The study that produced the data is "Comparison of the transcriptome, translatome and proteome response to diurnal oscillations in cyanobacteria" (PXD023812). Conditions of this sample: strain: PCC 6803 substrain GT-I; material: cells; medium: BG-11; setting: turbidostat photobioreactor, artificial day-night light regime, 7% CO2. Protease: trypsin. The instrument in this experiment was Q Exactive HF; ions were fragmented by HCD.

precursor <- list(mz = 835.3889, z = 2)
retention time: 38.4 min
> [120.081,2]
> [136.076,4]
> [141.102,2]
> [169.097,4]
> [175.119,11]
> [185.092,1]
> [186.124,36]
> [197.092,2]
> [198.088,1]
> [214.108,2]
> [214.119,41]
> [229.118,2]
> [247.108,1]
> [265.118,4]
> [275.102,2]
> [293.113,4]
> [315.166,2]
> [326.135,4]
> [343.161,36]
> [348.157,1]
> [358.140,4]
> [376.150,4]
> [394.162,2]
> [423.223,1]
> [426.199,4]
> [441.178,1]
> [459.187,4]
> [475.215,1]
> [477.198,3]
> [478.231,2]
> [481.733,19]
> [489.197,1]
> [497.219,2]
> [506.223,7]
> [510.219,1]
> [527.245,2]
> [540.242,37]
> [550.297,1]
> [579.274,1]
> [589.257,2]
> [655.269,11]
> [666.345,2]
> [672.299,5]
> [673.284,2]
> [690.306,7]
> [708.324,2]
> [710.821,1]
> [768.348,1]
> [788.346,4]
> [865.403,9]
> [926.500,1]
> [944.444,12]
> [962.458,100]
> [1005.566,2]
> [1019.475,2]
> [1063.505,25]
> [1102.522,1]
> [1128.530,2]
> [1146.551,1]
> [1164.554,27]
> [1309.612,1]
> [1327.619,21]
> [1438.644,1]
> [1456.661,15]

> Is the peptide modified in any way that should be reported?
Yes, modified as follows: deamidation on N10.

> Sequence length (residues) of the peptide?
Number of residues: 14.

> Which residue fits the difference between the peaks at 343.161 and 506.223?
Gap of 163.062 observed, consistent with residue mass 163.063 for tyrosine (Y).

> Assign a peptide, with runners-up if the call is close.
- NVEYTTPPLN(deam)SYDR (confidence 0.99)

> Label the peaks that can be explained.
962.46 y8; 214.12 b2; 540.24 y4; 186.12 a2; 343.16 b3; 1164.55 y10; 1063.51 y9; 1327.62 y11; 481.73 y8(2+); 1456.66 y12; 944.44 y8-H2O; 655.27 y5; 175.12 y1; 865.40 y7; 506.22 b4; 690.31 b6-H2O; 136.08 Imm-Y; 376.15 int. EYT-H2O; 788.35 b7-NH3; 326.14 b3-NH3; 265.12 int. YT; 293.11 int. EY; 589.26 b5-H2O; 478.23 a4; 708.32 b6; 315.17 a3; 394.16 int. EYT; 275.10 int. EY-H2O; 229.12 int. VE; 197.09 b2-NH3; 768.35 y6; 423.22 int. PPLN(deam); 489.20 b4-NH3; 1438.64 y12-H2O; 1309.61 y11-H2O; 1146.55 y10-H2O; 247.11 int. YT-H2O

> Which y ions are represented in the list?
y1, y4, y5, y6, y7, y8, y9, y10, y11 and y12.